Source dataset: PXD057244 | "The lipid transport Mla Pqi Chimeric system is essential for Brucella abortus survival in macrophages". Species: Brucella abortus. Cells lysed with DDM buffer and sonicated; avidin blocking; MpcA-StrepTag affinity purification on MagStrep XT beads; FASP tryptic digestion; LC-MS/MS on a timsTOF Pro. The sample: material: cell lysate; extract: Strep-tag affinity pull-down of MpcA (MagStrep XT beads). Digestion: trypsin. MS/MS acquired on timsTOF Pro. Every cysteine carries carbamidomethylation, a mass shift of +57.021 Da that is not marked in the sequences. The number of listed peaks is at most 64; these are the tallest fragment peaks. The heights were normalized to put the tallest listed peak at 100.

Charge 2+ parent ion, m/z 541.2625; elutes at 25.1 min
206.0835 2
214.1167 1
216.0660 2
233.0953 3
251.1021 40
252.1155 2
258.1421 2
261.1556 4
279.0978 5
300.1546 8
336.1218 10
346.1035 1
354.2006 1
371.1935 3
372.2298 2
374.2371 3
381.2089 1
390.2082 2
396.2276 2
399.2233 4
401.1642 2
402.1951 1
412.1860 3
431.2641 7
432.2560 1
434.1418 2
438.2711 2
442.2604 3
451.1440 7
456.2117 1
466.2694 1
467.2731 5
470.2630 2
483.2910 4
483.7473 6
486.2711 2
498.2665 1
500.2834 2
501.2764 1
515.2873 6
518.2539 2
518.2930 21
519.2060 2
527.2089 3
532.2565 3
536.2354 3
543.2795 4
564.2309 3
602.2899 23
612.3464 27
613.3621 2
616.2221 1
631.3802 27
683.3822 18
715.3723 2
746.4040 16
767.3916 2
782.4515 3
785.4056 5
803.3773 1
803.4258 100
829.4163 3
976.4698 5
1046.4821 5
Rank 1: DYGDLSGLNK
Posterior probability: 0.99
Close rivals: none found
Molecular formula: C46H72N12O18 | Calculated mass: 1080.5088 Da | Mass error: +1.6 ppm | Bond coverage: 8 of 9 | Neutral mass: 1080.510 Da | Order not shown by the fragments: N9-K10
Annotation: 261.16 is y2, 374.24 is y3, 431.26 is y4, 518.29 is y5, 631.38 is y6, 746.40 is y7, 803.43 is y8, 483.75 is y9++, 279.10 is b2, 336.12 is b3, 451.14 is b4, 564.23 is b5, 500.28 is y5-H2O, 613.36 is y6-H2O, 785.41 is y8-H2O, 251.10 is a2, 536.24 is a5, 532.26 is prec-H2O++